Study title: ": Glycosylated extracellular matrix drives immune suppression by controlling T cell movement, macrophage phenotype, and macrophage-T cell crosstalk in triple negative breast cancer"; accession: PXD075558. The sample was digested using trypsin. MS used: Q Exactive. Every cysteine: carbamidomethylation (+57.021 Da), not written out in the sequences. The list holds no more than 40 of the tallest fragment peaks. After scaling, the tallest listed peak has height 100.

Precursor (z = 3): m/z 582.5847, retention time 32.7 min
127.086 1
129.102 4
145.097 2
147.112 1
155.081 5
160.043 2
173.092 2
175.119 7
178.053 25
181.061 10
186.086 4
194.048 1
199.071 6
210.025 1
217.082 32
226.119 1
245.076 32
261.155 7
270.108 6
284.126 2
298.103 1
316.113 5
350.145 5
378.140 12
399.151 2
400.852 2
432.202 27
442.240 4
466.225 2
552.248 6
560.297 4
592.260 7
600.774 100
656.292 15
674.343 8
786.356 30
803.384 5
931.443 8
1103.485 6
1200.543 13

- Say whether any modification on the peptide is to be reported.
  No.

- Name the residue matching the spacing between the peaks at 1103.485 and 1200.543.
  A residue mass of 97.053, that of proline (P), matches the observed gap of 97.058.

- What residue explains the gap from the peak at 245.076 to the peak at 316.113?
  The residue mass of alanine (A) is 71.037, which matches the gap of 71.037.

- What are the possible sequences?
  DEATEPGDQENKPCR
ID confidence: almost certain, 99%

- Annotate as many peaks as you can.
  127.086 internal PG-CO, 145.097 internal AT-CO, 155.081 internal PG, 173.092 internal AT, 175.119 y1, 217.082 a2, 245.076 b2, 270.108 internal PGD, 284.126 internal EPG, 298.103 b3-H2O, 316.113 b3, 399.151 b4-H2O, 432.202 y3, 466.225 y7++, 552.248 y9++, 560.297 y4, 592.260 y10-NH3++, 600.774 y10++, 656.292 y11-H2O++, 674.343 y5, 786.356 y6-NH3, 803.384 y6, 931.443 y7, 1103.485 y9, 1200.543 y10

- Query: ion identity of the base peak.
  Peak m/z 600.774 -> y10++: the last 10 residues (PGDQENKPCR), charge 2+.

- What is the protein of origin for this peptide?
  Huntingtin (HTT, P42858), residues 651 to 665.